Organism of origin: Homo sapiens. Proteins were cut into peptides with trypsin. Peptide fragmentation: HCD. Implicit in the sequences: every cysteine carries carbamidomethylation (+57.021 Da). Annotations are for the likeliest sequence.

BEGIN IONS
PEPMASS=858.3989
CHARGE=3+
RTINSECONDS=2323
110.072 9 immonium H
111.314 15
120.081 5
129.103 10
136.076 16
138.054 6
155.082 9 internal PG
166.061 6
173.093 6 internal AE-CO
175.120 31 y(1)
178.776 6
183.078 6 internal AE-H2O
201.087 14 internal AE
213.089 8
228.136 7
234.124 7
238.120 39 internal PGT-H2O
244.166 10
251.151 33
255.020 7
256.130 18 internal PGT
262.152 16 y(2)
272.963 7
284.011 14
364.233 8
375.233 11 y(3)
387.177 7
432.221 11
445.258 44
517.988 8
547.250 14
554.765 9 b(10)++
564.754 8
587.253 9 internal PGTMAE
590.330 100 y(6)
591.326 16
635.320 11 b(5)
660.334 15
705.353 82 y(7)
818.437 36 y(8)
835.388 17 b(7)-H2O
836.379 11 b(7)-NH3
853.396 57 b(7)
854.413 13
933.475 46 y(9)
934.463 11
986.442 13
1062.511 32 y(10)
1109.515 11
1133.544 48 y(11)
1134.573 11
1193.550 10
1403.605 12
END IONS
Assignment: LQQHQSMPGTMAEAEDLDGGTLSR with an M+1 precursor
Assignment confidence: 0.90
Calculated monoisotopic mass: 2571.1694 Da | Explained intensity: 62% | Cleavages seen: 12 of 23 | Protein: Exocyst complex component 1 (EXOC1, Q9NV70) | Location: 539-562 | Order not shown by the fragments: L1-Q5, S6-M7, P8-T10, M11-E13, G19-T21